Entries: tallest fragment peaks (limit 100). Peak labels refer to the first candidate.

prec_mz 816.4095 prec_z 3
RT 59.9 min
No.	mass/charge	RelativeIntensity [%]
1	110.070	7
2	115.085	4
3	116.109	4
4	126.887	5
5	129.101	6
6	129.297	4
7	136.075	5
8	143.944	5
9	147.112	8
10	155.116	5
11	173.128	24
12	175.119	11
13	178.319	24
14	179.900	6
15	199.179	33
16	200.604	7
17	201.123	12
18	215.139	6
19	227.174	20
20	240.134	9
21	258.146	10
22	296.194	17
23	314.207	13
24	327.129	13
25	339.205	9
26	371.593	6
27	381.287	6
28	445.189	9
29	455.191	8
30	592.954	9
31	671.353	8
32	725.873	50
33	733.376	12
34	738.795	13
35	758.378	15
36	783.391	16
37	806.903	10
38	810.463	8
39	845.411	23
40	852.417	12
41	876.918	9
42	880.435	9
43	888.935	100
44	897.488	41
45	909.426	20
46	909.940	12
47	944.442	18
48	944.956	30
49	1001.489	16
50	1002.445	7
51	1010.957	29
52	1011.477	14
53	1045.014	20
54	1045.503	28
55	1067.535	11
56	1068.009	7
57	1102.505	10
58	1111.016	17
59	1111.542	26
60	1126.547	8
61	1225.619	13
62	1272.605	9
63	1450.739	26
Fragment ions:
  175.119 y1
  810.463 y8
  897.488 y9
  1225.619 y12
  1450.739 y14
  725.873 y14++
  783.391 y15++
  888.935 y17++
  1010.957 y19++
  1111.016 y21++
  227.174 b2
  314.207 b3
  671.353 b6
  1002.445 y19-NH3++
  1102.505 y21-NH3++
  296.194 b3-H2O
  199.179 a2
  173.128 LS-CO internal
  201.123 LS internal
  327.129 DPN internal
  445.189 SIED internal
  455.191 NDPQ internal
  110.070 imm H
Top candidate: LLSIEDPNDPQNDVSGGSHAILR - 0.90
PTMs: none
Molecular formula: C103H167N31O38
Precursor mass error: -0.9 ppm
Explained intensity: 52%
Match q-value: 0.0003
Cleavage: one end was not made by the enzyme
Order not fixed by the main ion series: E5-D6, P7-N8, P10-Q11, N12-V14, G16-L22

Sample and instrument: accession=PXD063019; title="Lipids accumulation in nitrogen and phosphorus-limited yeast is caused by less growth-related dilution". Organisms in this study: Yarrowia lipolytica and Rhodotorula toruloides. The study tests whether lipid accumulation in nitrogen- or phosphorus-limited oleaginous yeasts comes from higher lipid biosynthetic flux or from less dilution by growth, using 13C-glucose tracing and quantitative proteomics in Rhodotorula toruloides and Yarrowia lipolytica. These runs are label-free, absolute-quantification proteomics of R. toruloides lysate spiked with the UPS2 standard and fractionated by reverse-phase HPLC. Conditions of this sample: strain: IFO0880; material: cells; method: label-free data-dependent acquisition, Orbitrap Fusion Lumos. Protein cleavage by trypsin. Note that fragmentation was by HCD.